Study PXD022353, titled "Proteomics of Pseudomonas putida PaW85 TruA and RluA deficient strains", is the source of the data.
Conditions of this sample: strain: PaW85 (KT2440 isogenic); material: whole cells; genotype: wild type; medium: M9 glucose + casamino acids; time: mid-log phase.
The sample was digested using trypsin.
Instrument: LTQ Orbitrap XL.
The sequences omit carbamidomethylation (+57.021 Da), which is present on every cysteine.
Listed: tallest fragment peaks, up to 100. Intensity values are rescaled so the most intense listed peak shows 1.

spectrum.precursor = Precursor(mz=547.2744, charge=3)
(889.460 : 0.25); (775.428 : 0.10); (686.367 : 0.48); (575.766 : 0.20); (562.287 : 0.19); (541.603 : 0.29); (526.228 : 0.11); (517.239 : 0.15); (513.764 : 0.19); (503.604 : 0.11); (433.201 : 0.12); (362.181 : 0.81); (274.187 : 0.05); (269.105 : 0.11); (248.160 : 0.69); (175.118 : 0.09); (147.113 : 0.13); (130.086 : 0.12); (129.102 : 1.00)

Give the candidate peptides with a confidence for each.
[Gln->pyro-Glu]-QYKNPHNGEVIETK 0.99

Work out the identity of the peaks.
129.102 y1-H2O
130.086 y1-NH3
147.113 y1
248.160 y2
433.201 b7²⁺
513.764 y9²⁺
517.239 b4
526.228 b9²⁺
541.603 p-NH3³⁺
562.287 y10²⁺
575.766 b10²⁺
889.460 y8

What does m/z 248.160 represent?
The peak at m/z 248.160 is the ion y2, which here means the last 2 residues (TK), charge 1+.

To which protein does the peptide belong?
Transcriptional regulator MvaT, P16 subunit (PP_1366, Q88N50), residues 85 to 98; the same sequence is also encoded elsewhere (other genes: 1).

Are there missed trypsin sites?
Uncut after K3; total 1.

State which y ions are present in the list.
y1, y2, y8, y9 and y10.